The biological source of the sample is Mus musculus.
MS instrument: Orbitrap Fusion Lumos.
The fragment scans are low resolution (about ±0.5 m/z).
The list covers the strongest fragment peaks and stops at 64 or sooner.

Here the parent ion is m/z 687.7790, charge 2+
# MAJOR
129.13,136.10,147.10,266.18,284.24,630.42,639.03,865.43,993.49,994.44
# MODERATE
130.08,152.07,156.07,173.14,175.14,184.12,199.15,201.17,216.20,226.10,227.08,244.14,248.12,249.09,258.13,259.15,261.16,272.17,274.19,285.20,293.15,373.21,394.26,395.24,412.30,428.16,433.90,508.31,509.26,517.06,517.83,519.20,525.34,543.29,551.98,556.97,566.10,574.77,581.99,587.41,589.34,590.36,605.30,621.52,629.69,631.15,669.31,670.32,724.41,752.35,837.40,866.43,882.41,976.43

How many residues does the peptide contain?
It contains 10 residues.

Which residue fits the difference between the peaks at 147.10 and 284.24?
Delta = 137.14; match: histidine (H) (residue mass 137.06).

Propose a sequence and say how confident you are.
QPY[+79.9663]T[+79.9663]EAQLHK
Estimated confidence: 0.90

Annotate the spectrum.
mz,ion
639.03,precursor-H3PO4++
284.24,y2+
993.49,b8-H3PO4+
129.13,y1-H2O+
266.18,y2-H2O+
147.10,y1+
994.44,b8-H3PO4+ 13C
752.35,b6-H3PO4+
508.31,y4-NH3+
226.10,b2+
525.34,y4+

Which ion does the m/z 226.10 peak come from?
The ion at m/z 226.10 is b2+, corresponding to the first 2 residues (QP), charge 1+.

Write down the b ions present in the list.
b2.